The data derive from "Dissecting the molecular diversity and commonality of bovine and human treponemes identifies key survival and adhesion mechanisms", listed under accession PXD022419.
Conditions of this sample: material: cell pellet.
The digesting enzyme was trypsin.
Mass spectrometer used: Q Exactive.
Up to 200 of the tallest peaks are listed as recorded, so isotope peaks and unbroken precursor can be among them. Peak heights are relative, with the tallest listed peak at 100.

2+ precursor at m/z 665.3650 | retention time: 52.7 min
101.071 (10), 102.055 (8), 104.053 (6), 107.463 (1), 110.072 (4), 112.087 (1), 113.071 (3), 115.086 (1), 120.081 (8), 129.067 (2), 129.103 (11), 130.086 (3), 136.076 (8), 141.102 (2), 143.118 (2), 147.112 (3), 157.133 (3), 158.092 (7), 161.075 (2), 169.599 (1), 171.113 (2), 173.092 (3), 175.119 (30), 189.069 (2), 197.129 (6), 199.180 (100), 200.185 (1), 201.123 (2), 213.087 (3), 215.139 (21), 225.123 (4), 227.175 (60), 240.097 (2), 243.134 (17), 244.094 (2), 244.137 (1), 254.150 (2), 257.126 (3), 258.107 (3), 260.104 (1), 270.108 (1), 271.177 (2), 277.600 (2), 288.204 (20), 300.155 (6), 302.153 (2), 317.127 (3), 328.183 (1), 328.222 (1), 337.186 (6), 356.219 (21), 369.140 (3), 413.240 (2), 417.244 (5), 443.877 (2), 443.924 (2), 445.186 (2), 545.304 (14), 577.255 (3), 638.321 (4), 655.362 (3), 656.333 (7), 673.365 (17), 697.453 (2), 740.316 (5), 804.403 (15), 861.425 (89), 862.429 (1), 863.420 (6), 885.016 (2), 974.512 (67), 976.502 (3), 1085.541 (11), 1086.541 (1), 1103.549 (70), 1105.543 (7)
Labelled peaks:
- 101.071: immonium Q
- 102.055: immonium E
- 104.053: immonium M
- 112.087: immonium R-17
- 143.118: internal LG-28
- 158.092: y1-17
- 161.075: internal GM-28
- 171.113: internal LG
- 175.119: y1
- 189.069: internal GM
- 199.180: a2
- 200.185: a2 13C
- 215.139: internal LE-28
- 225.123: internal LE-18
- 227.175: b2
- 240.097: internal QE-18
- 243.134: internal LE
- 244.137: internal LE 13C
- 257.126: internal QQ
- 258.107: internal QE
- 271.177: y2-17
- 288.204: y2
- 300.155: internal ELG
- 302.153: internal LGM
- 317.127: internal GMQ
- 328.183: y5-18^2+
- 328.222: a3
- 337.186: y5^2+
- 356.219: b3
- 413.240: internal LELG
- 417.244: y3
- 445.186: internal GMQQ
- 545.304: y4
- 655.362: y5-18
- 656.333: y5-17
- 673.365: y5
- 804.403: y6
- 861.425: y7
- 862.429: y7 13C
- 974.512: y8
- 1085.541: y9-18
- 1086.541: y9-18 13C
- 1103.549: y9
What it could be:
#1 LLELGMQQEIR (99%)
Mods: none
Chemical formula: C57H100N16O18S
Calculated mass: 1328.7122 Da
Error: +2.4 ppm
Explained intensity: 85%
Bonds covered: 9 of 10
From protein: Chemotaxis protein CheA (cheA, A0A0B7GWL2)
Measured neutral mass: 1328.715 Da